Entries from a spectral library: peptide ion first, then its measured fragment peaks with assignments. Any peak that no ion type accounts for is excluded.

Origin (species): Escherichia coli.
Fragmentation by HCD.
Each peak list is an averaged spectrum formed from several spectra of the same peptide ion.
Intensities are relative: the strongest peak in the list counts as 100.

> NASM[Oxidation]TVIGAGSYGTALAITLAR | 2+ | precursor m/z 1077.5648
175.119 10.3 <y1>
186.087 6.7 <b2>
246.156 7.5 <y2>
249.091 4.4 <internal M[Oxidation]T>
255.110 5.1 <b3-18>
402.144 9.6 <b4-18>
420.158 6.8 <b4>
460.287 18.7 <y4>
503.193 14.0 <b5-18>
521.204 11.4 <b5>
573.372 8.9 <y5>
592.275 5.8 <a6>
602.258 34.6 <b6-18>
603.253 11.1 <b6-18 M+1>
620.272 20.9 <b6>
644.409 13.6 <y6>
715.344 11.6 <b7-18>
716.339 7.3 <b7-18 M+1>
828.526 5.2 <y8>
986.601 23.4 <y10>
1149.660 16.7 <y11>
1236.688 13.8 <y12>
1293.715 49.7 <y13>
1364.750 22.6 <y14>
1403.762 5.7 <y15-18>
1421.775 100.0 <y15>
1534.860 59.6 <y16>
1633.917 10.6 <y17>
1734.969 6.6 <y18>
Match confidence: 0.99

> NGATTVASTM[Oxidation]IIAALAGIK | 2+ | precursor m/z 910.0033
129.102 20.8 <y1-18>
130.086 11.1 <y1-17>
147.113 15.7 <y1>
172.072 34.8 <b2>
201.124 13.6 <internal TV>
215.114 8.3 <a3>
243.109 54.8 <b3>
317.219 14.3 <y3>
326.146 22.7 <b4-18>
344.156 24.5 <b4>
388.259 15.2 <y4>
427.194 40.2 <b5-18>
501.341 16.8 <y5>
526.261 35.6 <b6-18>
544.272 10.9 <b6>
572.375 18.2 <y6>
597.299 14.3 <b7-18>
643.413 27.8 <y7>
756.495 25.6 <y8>
869.582 13.5 <y9>
1117.658 22.5 <y11>
1140.695 29.7 <y12-64>
1204.700 59.3 <y12>
1211.736 59.6 <y13-64>
1275.739 100.0 <y13>
1310.812 13.9 <y14-64>
1374.806 25.4 <y14>
1411.849 13.6 <y15-64>
1475.837 14.1 <y15>
Match confidence: 0.99

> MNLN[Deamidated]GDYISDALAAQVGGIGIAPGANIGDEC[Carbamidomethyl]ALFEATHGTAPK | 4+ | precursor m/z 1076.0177
340.161 6.5 <internal PGAN>
341.218 6.5 <internal GIGI>
359.173 5.8 <b3>
453.245 6.8 <internal PGANI>
473.272 7.0 <y5>
610.325 4.9 <y6>
711.379 4.8 <y7>
719.339 6.7 <y21(3+)>
782.416 12.6 <y8>
905.370 7.1 <b8-17>
911.457 7.4 <y9>
1058.526 16.0 <y10>
1069.505 7.2 <y21-18(2+)>
1078.508 100.0 <y21(2+)>
1105.518 5.6 <y22-17(2+)>
1114.025 35.4 <y22(2+)>
1124.444 4.4 <b10>
1170.568 6.1 <y23(2+)>
1178.470 4.5 <b11-17>
1195.491 14.3 <b11>
1199.083 19.5 <y24(2+)>
1242.644 4.9 <y12>
1291.553 4.4 <b12-17>
1308.576 8.3 <b12>
1312.650 11.3 <y27(2+)>
1379.614 6.8 <b13>
1402.682 6.5 <y13>
1450.652 5.7 <b14>
1531.718 8.1 <y14>
1578.712 5.1 <b15>
1703.772 18.7 <y16>
1816.851 4.6 <y17>
2156.015 9.2 <y21>
Match confidence: 0.95